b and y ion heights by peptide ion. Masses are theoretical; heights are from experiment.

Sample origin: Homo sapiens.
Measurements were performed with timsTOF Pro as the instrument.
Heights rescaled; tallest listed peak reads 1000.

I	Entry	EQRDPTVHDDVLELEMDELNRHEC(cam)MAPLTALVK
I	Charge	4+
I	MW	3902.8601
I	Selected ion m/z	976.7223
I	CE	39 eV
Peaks
    597.263 <1000> [b10++]
    703.339 <795> [b12++]
    646.797 <778> [b11++]
    1064.521 <752> [y18++]
    824.402 <641> [b14++]
    626.289 <632> [b5]
    482.236 <615> [b8++]
    539.749 <590> [b9++]
    1133.021 <573> [b19++]
    1539.738 <573> [y26++]
    644.434 <521> [y6]
    1076.479 <513> [b18++]
    876.966 <496> [y15++]
    531.350 <487> [y5]
    1232.638 <479> [y11]
    820.424 <427> [y14++]
    826.405 <427> [b7]
    741.487 <402> [y7]
    1129.042 <376> [y19++]
    359.265 <367> [y3]
    767.860 <367> [b13++]
    888.924 <359> [b15++]
    529.237 <342> [b4]
    685.352 <291> [y12++]
    999.001 <231> [y17++]
    943.565 <214> [y9]
    1185.584 <197> [y20++]
    430.302 <188> [y4]
    727.337 <188> [b6]
    1250.106 <188> [y21++]
    1103.595 <171> [y10]
    963.464 <103> [b8]

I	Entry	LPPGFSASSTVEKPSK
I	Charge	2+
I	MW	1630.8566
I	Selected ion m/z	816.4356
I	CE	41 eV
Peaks
    211.144 <1000> [b2]
    331.198 <920> [y3]
    875.483 <813> [y8]
    512.287 <693> [b5]
    670.356 <573> [b7]
    459.293 <560> [y4]
    599.319 <520> [b6]
    1120.584 <360> [y11]
    588.335 <347> [y5]
    365.218 <333> [b4]
    234.145 <320> [y2]
    1421.727 <320> [y14]
    1033.552 <307> [y10]
    962.515 <280> [y9]
    1267.653 <280> [y12]

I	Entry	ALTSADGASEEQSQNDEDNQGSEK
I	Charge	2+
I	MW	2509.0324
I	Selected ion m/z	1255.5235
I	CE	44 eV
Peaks
    420.209 <1000> [y4]
    906.380 <702> [y8]
    687.331 <681> [b8]
    903.405 <585> [b10]
    559.272 <575> [b6]
    1263.508 <479> [y11]
    1160.507 <468> [b12]
    1032.448 <458> [b11]
    1247.539 <447> [b13]
    286.176 <404> [b3]
    1350.540 <404> [y12]
    548.267 <309> [y5]
    444.245 <245> [b5]
    774.363 <234> [b9]
    777.337 <223> [y7]
    1135.450 <223> [y10]
    662.310 <160> [y6]
    616.294 <106> [b7]

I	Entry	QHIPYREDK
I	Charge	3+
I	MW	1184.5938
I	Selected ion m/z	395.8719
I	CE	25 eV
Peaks
    404.203 <1000> [y6++]
    462.738 <764> [b7++]
    262.140 <753> [y2]
    807.400 <697> [y6]
    520.251 <629> [b8++]
    547.283 <596> [y4]
    266.125 <315> [b2]
    710.347 <303> [y5]
    476.262 <281> [b4]
    529.275 <225> [y8++]

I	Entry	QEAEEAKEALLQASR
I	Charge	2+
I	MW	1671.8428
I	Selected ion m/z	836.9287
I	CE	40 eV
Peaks
    658.268 <1000> [b6]
    1015.589 <865> [y9]
    461.247 <808> [y4]
    687.415 <628> [y6]
    758.452 <628> [y7]
    574.331 <570> [y5]
    458.188 <558> [b4]
    887.495 <513> [y8]
    1215.669 <506> [y11]
    329.146 <455> [b3]
    587.231 <429> [b5]
    786.363 <391> [b7]
    333.188 <372> [y3]
    986.443 <301> [b9]
    258.108 <256> [b2]
    1086.627 <244> [y10]
    1099.527 <167> [b10]
    1212.611 <160> [b11]
    1415.749 <154> [y13]
    915.405 <141> [b8]
    1340.669 <70> [b12]
    1344.712 <64> [y12]

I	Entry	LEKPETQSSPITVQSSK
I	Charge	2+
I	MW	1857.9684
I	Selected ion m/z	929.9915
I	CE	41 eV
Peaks
    859.488 <1000> [y8]
    468.282 <830> [b4]
    1033.552 <830> [y10]
    826.430 <787> [b7]
    371.229 <617> [b3]
    243.134 <596> [b2]
    449.235 <532> [y4]
    649.352 <436> [y6]
    234.145 <287> [y2]
    698.372 <287> [b6]
    1391.701 <266> [y13]
    321.177 <255> [y3]
    1488.754 <117> [y14]
    1000.495 <106> [b9]
    1161.611 <106> [y11]

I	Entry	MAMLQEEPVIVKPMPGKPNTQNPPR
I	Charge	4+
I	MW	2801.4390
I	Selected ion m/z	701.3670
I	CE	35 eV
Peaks
    603.323 <1000> [y11++]
    611.326 <371> [y5]
    526.286 <328> [y9++]
    923.469 <284> [y8]
    717.370 <261> [y13++]
    830.951 <261> [y15++]
    447.209 <211> [b4]
    369.224 <197> [y3]
    334.125 <194> [b3]
    1114.596 <181> [y20++]
    985.554 <174> [y18++]
    462.238 <167> [y8++]
    1051.564 <167> [y9]
    712.374 <164> [y6]
    203.085 <157> [b2]
    483.267 <151> [y4]
    781.417 <151> [y14++]
    826.417 <151> [y7]
    833.353 <147> [b7]
    1029.474 <137> [b9]
    685.365 <127> [b12++]
    1205.639 <120> [y11]
    887.493 <117> [y16++]
    1178.626 <90> [y21++]
    1433.732 <90> [y13]
    1108.586 <87> [y10]
    937.027 <74> [y17++]
    1050.075 <37> [y19++]
    704.311 <33> [b6]

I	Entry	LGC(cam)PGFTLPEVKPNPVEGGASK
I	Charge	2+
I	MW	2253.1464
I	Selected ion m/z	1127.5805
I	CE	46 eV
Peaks
    632.286 <1000> [b6]
    955.484 <406> [y10]
    1299.677 <406> [b12]
    744.389 <375> [y8]
    846.418 <359> [b8]
    548.267 <172> [y6]
    733.334 <156> [b7]

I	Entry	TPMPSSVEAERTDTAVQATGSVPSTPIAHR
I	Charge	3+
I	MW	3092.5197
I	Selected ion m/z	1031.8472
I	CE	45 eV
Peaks
    1015.478 <1000> [b20++]
    936.444 <965> [b18++]
    878.484 <948> [y8]
    611.831 <931> [y12++]
    900.925 <811> [b17++]
    1058.994 <811> [b21++]
    1108.529 <707> [b22++]
    1382.697 <672> [y27++]
    836.896 <483> [b16++]
    1185.557 <414> [b11]
    601.265 <396> [b6]
    781.432 <345> [y7]
    1293.691 <259> [y13]
    593.352 <224> [y5]
    1033.043 <207> [y20++]
    986.968 <190> [b19++]
    1064.585 <190> [y10]
    846.955 <172> [y17++]

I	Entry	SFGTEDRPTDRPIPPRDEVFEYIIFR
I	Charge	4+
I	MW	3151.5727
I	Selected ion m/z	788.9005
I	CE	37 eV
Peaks
    235.108 <1000> [b2]
    1106.475 <629> [b10]
    736.860 <546> [b13++]
    631.792 <495> [b11++]
    548.355 <485> [y4]
    711.419 <454> [y5]
    435.271 <278> [y3]
    793.348 <237> [b7]
    608.324 <113> [y9++]
    792.414 <103> [y12++]
    946.009 <103> [y15++]

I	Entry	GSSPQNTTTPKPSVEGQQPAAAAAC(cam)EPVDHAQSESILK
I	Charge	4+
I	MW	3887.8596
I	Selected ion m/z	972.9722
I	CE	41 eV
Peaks
    913.441 <1000> [y17++]
    1033.005 <842> [y20++]
    996.985 <633> [b20++]
    1161.063 <568> [y22++]
    672.295 <525> [b7]
    784.881 <511> [b16++]
    804.446 <475> [y7]
    1068.022 <446> [b22++]
    506.775 <425> [y9++]
    948.960 <403> [y18++]
    842.404 <374> [y15++]
    971.443 <374> [b10]
    460.313 <360> [y4]
    1032.503 <338> [b21++]
    662.349 <317> [y12++]
    756.370 <317> [b15++]
    260.197 <309> [y2]
    571.247 <309> [b6]
    912.940 <309> [b18++]
    806.885 <295> [y14++]
    457.204 <266> [b5]
    877.923 <266> [y16++]
    1097.034 <216> [y21++]
    773.342 <187> [b8]
    874.390 <180> [b9]
    676.388 <166> [y6]
    1382.691 <158> [b14]
    564.288 <101> [y10++]
    642.315 <94> [b13++]
    961.466 <86> [b19++]
    1696.814 <86> [b17]
    848.910 <79> [b17++]
    984.478 <79> [y19++]
    1099.538 <72> [b11]
    1323.690 <72> [y12]

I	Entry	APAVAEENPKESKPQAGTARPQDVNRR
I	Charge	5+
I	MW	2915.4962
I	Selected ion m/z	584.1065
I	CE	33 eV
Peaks
    339.203 <1000> [b4]
    240.134 <988> [b3]
    520.789 <881> [y8++]
    331.220 <702> [y2]
    635.342 <702> [y11++]
    504.261 <690> [b10++]
    783.416 <690> [y14++]
    606.831 <667> [y10++]
    670.861 <548> [y12++]
    884.470 <548> [y7]
    955.501 <512> [y17++]
    544.331 <440> [y4]
    539.282 <405> [b6]
    1068.075 <274> [y19++]
    890.980 <143> [y16++]
    824.420 <119> [b16++]

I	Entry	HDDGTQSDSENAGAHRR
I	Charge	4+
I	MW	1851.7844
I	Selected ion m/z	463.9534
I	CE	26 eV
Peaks
    600.279 <1000> [y11++]
    455.734 <938> [y8++]
    499.250 <771> [y9++]
    391.212 <576> [y7++]
    556.763 <521> [y10++]
    425.142 <438> [b4]
    596.338 <431> [y5]
    654.248 <375> [b6]
    629.234 <347> [b12++]
    368.120 <278> [b3]
    253.093 <250> [b2]
    526.189 <167> [b5]
    667.375 <160> [y6]
    856.307 <69> [b8]

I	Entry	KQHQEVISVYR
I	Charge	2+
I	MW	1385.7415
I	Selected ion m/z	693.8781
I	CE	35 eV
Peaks
    338.182 <1000> [y2]
    637.367 <731> [y5]
    524.283 <615> [y4]
    522.278 <551> [b4]
    865.478 <500> [y7]
    651.321 <461> [b5]
    736.435 <410> [y6]
    1130.595 <397> [y9]
    394.220 <154> [b3]
    750.389 <128> [b6]
    993.536 <128> [y8]